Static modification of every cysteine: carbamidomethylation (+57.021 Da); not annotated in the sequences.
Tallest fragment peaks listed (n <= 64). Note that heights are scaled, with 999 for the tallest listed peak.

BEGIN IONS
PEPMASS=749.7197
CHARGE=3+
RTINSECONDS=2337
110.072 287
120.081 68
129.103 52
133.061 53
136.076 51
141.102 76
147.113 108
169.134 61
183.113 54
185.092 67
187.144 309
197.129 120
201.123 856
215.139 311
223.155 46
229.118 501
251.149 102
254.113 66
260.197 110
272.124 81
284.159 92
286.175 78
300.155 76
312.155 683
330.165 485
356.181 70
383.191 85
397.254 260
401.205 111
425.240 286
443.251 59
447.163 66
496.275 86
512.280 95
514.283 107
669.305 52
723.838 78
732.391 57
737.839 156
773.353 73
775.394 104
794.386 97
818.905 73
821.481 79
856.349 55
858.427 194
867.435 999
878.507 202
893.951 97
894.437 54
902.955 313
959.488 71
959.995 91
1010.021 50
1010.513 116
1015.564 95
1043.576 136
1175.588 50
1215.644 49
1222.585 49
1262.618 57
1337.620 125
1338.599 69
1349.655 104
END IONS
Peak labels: y(1) +K 147.11, y(2) +I 260.20, y(3) +H 397.25, y(4) +D 512.28, y(7) +PVI 821.48, y(8) +G 878.51, y(9) +H 1015.56, y(10) +C 1175.59, y(11) +S 1262.62, y(12) +S 1349.66, y(14)++ +SL 775.39, y(15)++ +S 818.91, y(16)++ +P 867.44, y(17)++ +A 902.96, y(18)++ +L 959.49, y(19)++ +T 1010.02, b(2) +DL 229.12, b(3) +T 330.17, b(4) +L 443.25, b(5) +A 514.28, y(1)-H2O 129.10, y(16)-H2O++ 858.43, y(17)-H2O++ 893.95, y(17)-NH3++ 894.44, b(3)-H2O 312.16, b(4)-H2O 425.24, b(5)-H2O 496.28, a(2) 201.12, internal PV-CO 169.13, internal PS 185.09, internal LT-CO 187.14, internal PV 197.13, internal LT 215.14, internal HI-CO 223.16, internal HI 251.15, internal PSS-H2O 254.11, internal PSS 272.12, internal TLA 286.18, Imm-H 110.07, y(18)++ iso1 960.00
Possible identities:
#1 DLTLAPSSLSSCHGPVIDHIK, probability 0.99
Modified residues: only the fixed ones
Calculated mass: 2246.1365 Da
Precursor mass error: +0.3 ppm
Backbone bonds with an ion: 16 of 20
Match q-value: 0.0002
Neutral mass: 2246.137 Da

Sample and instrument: Cleaved with trypsin. Fragmentation: HCD; instrument: Q Exactive HF.